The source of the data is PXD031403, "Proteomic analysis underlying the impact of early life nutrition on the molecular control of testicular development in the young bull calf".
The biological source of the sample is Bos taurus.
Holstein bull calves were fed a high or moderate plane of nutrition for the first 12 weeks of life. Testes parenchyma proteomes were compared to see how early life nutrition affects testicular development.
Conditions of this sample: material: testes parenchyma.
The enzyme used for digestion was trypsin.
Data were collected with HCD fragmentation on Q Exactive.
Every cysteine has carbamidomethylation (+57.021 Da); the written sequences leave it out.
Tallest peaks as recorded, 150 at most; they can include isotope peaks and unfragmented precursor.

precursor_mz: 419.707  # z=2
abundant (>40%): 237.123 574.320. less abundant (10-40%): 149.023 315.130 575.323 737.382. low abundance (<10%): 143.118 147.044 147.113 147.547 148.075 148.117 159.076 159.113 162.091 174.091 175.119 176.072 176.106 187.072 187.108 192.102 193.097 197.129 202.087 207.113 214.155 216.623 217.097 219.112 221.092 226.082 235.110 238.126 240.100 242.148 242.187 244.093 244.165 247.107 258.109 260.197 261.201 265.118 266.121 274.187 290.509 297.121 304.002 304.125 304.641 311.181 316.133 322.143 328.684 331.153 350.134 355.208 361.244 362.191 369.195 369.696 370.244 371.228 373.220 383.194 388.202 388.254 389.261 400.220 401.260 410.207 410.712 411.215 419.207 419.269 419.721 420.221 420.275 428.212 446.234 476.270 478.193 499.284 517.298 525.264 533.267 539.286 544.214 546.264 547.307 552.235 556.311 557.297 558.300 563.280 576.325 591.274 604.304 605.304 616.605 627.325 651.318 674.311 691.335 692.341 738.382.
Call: FSASGDVR
Estimated confidence: fairly confident, 90%
Modified residues: none
Molecular formula: C35H55N11O13
Calculated monoisotopic mass: 837.3981 Da
Share of listed intensity explained: 9%
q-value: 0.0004
Precursor neutral mass: 837.399 Da
Peak assignments: 175.12 -> y1, 274.19 -> y2, 446.23 -> y4, 533.27 -> y5, 604.30 -> y6, 691.34 -> y7, 235.11 -> b2, 674.31 -> y7-NH3, 217.10 -> b2-H2O, 207.11 -> a2, 605.30 -> y6 iso1, 692.34 -> y7 iso1
Looks chimeric with: TYGEQLK, charge 2, m/z 419.72; its peaks: 147.11 -> y1, 260.20 -> y2, 265.12 -> b2, 388.25 -> y3, 517.30 -> y4, 574.32 -> y5, 737.38 -> y6